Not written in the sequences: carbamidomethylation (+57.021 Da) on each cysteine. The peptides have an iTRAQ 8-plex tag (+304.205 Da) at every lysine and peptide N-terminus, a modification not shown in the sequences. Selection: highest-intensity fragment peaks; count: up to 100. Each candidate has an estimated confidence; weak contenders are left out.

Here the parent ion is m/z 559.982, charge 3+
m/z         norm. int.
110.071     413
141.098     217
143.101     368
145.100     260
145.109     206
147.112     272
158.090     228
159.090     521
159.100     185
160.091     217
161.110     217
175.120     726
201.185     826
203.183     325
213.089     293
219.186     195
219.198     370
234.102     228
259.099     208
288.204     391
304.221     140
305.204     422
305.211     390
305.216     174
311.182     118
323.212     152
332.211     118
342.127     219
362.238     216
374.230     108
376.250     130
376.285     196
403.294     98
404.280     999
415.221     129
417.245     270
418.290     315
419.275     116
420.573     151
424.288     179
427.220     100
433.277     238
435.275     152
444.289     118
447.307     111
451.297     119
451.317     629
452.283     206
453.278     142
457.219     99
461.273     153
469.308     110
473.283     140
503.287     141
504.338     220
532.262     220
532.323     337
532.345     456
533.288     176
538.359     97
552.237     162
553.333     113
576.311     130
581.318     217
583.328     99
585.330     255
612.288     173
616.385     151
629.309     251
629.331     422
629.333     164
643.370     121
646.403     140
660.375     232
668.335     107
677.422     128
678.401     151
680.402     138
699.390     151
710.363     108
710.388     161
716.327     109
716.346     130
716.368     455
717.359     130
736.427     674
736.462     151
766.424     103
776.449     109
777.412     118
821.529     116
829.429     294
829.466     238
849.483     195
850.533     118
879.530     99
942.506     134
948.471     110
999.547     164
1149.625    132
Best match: VQFGIISPDEIR
Confidence: possible
Lower-ranked matches: VQFGILSPDEIR (possible)
Neutral mass: 1676.924 Da
Matched peaks (first sequence):
y1-NH3	158.09
y1	175.12
y2	288.20
cleaved tag	305.21
internal PDE	342.13
a1	376.29
b1	404.28
y7(2+)	415.22
y3	417.25
a2	504.34
y4	532.26
b2	532.35
y5-NH3	612.29
y5	629.33
y6	716.37
b4	736.43
y7	829.43
y9	999.55

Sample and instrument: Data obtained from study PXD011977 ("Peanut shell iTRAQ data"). The sample was obtained from Arachis hypogaea. The sample: run type: fraction series; material: shell; extract: high-pH reversed-phase peptide fraction; itraq channels: mixed treatment conditions. The protease here was trypsin. Note that the instrument was TripleTOF 5600.